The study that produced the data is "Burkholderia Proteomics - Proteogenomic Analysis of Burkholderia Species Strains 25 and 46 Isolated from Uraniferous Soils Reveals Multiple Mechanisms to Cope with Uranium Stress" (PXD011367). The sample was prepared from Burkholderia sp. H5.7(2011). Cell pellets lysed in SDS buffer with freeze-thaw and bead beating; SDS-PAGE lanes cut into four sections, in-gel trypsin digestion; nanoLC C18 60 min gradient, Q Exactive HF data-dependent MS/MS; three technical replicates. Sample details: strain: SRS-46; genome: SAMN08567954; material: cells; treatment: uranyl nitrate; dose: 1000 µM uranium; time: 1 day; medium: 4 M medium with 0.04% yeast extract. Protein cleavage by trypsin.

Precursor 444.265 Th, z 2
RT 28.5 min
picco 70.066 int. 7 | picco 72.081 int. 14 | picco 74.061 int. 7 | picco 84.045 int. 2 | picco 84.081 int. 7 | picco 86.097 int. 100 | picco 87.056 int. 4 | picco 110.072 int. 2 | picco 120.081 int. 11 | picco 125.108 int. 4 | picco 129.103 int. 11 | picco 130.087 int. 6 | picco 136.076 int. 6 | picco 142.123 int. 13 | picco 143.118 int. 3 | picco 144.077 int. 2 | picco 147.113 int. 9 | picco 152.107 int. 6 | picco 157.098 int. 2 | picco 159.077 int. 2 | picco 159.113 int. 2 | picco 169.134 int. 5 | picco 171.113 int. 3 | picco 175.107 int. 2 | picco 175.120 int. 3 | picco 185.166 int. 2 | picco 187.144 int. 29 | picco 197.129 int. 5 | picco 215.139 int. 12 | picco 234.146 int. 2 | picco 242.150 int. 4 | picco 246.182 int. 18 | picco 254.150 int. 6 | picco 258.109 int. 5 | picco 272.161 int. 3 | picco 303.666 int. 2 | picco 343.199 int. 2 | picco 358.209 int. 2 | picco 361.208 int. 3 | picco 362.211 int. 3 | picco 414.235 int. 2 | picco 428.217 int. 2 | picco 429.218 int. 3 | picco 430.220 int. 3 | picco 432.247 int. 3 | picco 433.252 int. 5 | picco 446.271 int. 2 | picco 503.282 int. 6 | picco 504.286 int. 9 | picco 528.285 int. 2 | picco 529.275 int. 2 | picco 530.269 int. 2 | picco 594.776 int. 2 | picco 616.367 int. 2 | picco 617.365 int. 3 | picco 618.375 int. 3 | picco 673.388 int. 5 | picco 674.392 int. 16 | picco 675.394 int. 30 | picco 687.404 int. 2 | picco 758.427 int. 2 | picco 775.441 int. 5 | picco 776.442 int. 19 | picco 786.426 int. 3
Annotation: 86.10 = L/I immonium, 187.14 = a2, 246.18 = y2, 72.08 = V immonium, 215.14 = b2, 129.10 = y1-H2O, 147.11 = y1, 74.06 = T immonium, 84.08 = K-NH3 immonium, 130.09 = y1-NH3, 254.15 = b3-H2O, 503.28 = y5, 258.11 = internal AAD, 197.13 = b2-H2O, 673.39 = y7, 242.15 = internal GLA, 272.16 = b3, 361.21 = y3, 171.11 = internal GL, 143.12 = internal GL-CO, 432.25 = y4, 159.08 = internal TG, 616.37 = y6, 343.20 = y3-H2O, 414.24 = y4-H2O
First choice: LTGLAADVK
Match confidence: 0.99
Mods: none
Monoisotopic mass: 886.5124 Da
Matched intensity: 57%
Bond coverage: 7 of 8
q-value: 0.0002
Residues the ladder does not order: L1-T2